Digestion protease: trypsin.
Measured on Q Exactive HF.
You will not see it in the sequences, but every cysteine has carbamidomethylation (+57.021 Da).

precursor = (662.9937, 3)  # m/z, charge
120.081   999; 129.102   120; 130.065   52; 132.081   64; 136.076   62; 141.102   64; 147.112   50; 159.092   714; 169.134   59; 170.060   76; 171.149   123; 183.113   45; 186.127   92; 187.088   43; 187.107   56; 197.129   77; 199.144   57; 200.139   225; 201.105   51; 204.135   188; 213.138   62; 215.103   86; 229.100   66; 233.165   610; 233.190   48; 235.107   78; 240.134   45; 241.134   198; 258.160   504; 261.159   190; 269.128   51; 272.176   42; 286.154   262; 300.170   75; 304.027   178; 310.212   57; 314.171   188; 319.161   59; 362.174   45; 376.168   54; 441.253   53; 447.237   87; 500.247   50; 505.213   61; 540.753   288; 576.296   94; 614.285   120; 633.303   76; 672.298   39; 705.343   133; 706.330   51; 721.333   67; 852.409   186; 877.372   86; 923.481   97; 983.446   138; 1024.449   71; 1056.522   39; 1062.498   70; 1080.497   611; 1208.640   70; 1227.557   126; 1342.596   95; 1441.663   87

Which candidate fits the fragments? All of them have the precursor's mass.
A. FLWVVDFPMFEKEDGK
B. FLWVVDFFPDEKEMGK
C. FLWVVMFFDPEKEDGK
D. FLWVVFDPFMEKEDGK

A = FLWVVDFPMFEKEDGK. The b and y ions that match come to 16 for A, 11 for B, 11 for C and 13 for D.

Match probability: 99%
Labelled peaks:
* 147.112 = y1
* 204.135 = y2
* 319.161 = y3
* 576.296 = y5
* 705.343 = y6
* 852.409 = y7
* 983.446 = y8
* 1080.497 = y9
* 540.753 = y9^2+
* 1227.557 = y10
* 614.285 = y10^2+
* 1342.596 = y11
* 1441.663 = y12
* 721.333 = y12^2+
* 261.159 = b2
* 447.237 = b3
* 129.102 = y1-H2O
* 187.107 = y2-NH3
* 1062.498 = y9-H2O
* 233.165 = a2
* 171.149 = VV-CO internal
* 199.144 = VV internal
* 201.105 = PM-CO internal
* 215.103 = VD internal
* 229.100 = PM internal
* 258.160 = WV-CO internal
* 272.176 = LW-CO internal
* 286.154 = WV internal
* 300.170 = LW internal
* 314.171 = VVD internal
* 376.168 = FPM internal
* 500.247 = WVVD internal
* 505.213 = PMFE internal
* 633.303 = PMFEK internal
* 120.081 = imm(F)
* 159.092 = imm(W)